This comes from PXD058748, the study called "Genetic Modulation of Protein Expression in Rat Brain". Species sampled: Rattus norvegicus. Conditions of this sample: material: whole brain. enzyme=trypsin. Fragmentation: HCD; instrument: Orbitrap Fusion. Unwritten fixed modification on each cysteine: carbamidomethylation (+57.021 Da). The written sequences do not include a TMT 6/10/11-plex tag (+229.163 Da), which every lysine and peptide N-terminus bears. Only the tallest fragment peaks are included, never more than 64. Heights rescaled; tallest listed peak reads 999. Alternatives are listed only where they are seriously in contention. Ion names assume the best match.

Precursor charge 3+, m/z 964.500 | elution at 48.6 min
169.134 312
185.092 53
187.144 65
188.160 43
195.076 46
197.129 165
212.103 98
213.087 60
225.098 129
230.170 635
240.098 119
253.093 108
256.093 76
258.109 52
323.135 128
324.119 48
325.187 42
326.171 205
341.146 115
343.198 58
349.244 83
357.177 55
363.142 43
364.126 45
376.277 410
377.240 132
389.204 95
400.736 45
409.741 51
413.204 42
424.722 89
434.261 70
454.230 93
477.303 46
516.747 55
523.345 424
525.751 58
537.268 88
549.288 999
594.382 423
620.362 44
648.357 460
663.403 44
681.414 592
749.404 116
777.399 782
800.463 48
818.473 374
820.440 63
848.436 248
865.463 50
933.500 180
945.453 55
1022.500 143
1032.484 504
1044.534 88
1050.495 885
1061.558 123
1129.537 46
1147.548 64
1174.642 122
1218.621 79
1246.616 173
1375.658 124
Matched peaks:
PV-CO internal: 169.134
SP internal: 185.092
PV internal: 197.129
HS internal: 225.098
whole tag: 230.170
EQ-H2O internal: 240.098
DH internal: 253.093
EQ internal: 258.109
QTI-H2O internal: 325.187
PVE internal: 326.171
QTI internal: 343.198
a1: 349.244
VEQ internal: 357.177
y1: 376.277
b1: 377.240
y5-H2O^2: 400.736
y5^2: 409.741
SPVE internal: 413.204
b2: 434.261
PVEQ internal: 454.230
y2: 523.345
b3: 549.288
y3: 594.382
a4: 620.362
b4: 648.357
y4-H2O: 663.403
y4: 681.414
a5: 749.404
b5: 777.399
y5-H2O: 800.463
y5: 818.473
a6: 820.440
b6: 848.436
y6: 933.500
b7-H2O: 945.453
a8: 1022.500
b8-H2O: 1032.484
y7-NH3: 1044.534
b8: 1050.495
y7: 1061.558
b9-H2O: 1129.537
b9: 1147.548
y8: 1174.642
a10: 1218.621
b10: 1246.616
b11: 1375.658
Proposed peptides:
1) FGDVEADSPVEQTIIQDHSAFK	99%
Elemental formula: C123[13C]8H201N29[15N]2O42
Share of listed intensity explained: 89%
Cleavages seen: 18 of 21
Protein: Dmx-like 2 (Dmxl2, F1M3W5)
Species: Rattus norvegicus
Order not shown by the fragments: D7-S8, Q12-I14